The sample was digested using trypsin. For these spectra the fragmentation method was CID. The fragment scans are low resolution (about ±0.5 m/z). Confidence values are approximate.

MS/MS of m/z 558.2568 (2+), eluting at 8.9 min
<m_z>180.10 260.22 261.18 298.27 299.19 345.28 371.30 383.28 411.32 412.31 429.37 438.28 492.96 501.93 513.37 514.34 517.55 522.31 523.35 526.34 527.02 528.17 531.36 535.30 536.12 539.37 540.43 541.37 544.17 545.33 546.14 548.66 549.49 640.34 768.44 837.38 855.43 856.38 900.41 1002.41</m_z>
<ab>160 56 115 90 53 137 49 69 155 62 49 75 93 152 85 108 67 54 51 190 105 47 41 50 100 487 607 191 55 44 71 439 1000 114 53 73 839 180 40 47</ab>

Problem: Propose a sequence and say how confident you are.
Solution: IM[Oxidation]SQSDGSFK
Conf.: confident

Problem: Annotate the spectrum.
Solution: 261.18: b2, 438.28: y4, 492.96: y9-18^2+, 501.93: y9^2+, 546.14: b5-17, 549.49: prec-18^2+, 640.34: y6, 768.44: y7, 837.38: y8-18, 855.43: y8, 856.38: y8 13C, 1002.41: y9